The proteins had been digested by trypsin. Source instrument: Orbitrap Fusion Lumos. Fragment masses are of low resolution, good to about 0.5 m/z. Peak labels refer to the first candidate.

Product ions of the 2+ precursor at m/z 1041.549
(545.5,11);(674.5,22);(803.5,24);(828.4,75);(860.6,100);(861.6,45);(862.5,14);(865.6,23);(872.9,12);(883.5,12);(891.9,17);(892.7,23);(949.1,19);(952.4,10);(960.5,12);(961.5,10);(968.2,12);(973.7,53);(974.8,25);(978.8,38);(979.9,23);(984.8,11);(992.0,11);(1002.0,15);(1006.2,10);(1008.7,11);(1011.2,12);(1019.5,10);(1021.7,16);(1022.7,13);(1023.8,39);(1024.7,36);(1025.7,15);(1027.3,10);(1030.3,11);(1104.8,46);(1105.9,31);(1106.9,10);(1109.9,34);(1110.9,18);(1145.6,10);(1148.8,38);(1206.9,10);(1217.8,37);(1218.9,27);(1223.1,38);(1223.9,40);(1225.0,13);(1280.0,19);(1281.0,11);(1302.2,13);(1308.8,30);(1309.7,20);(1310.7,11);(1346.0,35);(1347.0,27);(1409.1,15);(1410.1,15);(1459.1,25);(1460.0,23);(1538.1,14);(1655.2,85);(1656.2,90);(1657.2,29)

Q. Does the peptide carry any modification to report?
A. No, none.

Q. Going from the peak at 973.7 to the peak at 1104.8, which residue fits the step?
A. A residue mass of 131.0, that of methionine (M), matches the observed gap of 131.1.

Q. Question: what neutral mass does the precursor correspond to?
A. Neutral mass = 2 × (m/z − 1.00728) = 2081.083 Da.

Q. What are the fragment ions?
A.
545.5 → y5
674.5 → y6 +E
803.5 → y7 +E
860.6 → y8 +G
973.7 → y9 +L
1104.8 → y10 +M
1217.8 → y11 +L
1346.0 → y12 +Q
1459.1 → y13 +L
1655.2 → y15 +PV
828.4 → y15++
865.6 → b8
978.8 → b9 +L
1109.9 → b10 +M
1223.1 → b11 +L
1280.0 → b12 +G
1409.1 → b13 +E
1538.1 → b14 +E
861.6 → y8 iso1
974.8 → y9 iso1
979.9 → b9 iso1
1105.9 → y10 iso1
1110.9 → b10 iso1
1218.9 → y11 iso1
1281.0 → b12 iso1
1347.0 → y12 iso1
1410.1 → b13 iso1
1460.0 → y13 iso1
1656.2 → y15 iso1

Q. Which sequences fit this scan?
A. DALQPVLQLMLGEEGAELR (prob. 99%)

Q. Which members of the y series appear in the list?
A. y5, y6, y7, y8, y9, y10, y11, y12, y13 and y15.

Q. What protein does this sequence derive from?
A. Protein kinase domain-containing protein (SELMODRAFT_109699, D8S6U8), residues 487 to 505 (shared; other genes: 1).